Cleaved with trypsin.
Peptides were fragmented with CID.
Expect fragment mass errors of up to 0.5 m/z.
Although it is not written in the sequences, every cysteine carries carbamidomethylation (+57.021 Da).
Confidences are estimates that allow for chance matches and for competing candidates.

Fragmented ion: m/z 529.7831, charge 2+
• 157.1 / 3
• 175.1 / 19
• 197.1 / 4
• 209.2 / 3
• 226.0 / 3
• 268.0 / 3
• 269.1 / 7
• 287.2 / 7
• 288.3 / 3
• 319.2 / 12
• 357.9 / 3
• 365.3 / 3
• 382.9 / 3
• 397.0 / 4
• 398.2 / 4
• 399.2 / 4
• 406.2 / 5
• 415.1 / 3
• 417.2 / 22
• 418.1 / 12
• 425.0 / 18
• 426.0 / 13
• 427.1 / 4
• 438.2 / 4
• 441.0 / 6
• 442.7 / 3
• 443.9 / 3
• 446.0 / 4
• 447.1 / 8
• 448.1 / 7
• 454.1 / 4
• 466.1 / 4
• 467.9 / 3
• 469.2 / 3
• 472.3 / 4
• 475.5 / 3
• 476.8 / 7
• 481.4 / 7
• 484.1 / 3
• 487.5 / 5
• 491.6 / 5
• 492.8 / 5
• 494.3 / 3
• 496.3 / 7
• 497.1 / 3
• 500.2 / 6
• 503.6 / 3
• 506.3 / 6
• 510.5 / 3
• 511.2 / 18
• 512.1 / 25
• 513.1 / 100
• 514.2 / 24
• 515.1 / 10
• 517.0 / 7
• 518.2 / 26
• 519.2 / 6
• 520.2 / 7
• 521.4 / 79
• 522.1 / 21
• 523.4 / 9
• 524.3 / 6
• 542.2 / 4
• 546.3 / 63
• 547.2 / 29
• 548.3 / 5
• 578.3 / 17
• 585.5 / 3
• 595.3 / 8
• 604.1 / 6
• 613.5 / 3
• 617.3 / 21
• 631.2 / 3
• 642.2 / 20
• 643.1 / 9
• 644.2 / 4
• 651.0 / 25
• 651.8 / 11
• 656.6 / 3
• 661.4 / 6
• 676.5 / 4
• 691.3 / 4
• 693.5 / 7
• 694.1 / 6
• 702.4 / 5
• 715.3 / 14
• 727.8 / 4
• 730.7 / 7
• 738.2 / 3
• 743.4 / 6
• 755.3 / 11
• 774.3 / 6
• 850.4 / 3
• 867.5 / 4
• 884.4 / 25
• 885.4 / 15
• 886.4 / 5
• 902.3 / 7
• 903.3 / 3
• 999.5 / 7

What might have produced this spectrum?
RQIDELER - 99%

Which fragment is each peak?
y1-18 at 157.1; y1 at 175.1; b2-17 at 268.0; b3 at 398.2; y3 at 417.2; b4 at 513.1; b4 M+1 at 514.2; y4 at 546.3; y4 M+1 at 547.2; b5 at 642.2; b5 M+1 at 643.1; b6 at 755.3; y6 at 774.3; b7 at 884.4

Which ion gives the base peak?
m/z 513.1: b4, the first 4 residues (RQID), charge 1+.

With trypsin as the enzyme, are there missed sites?
Missed cleavages: 1; C-terminal to R1.

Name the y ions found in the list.
y1, y3, y4 and y6.

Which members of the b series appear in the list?
b3, b4, b5, b6 and b7.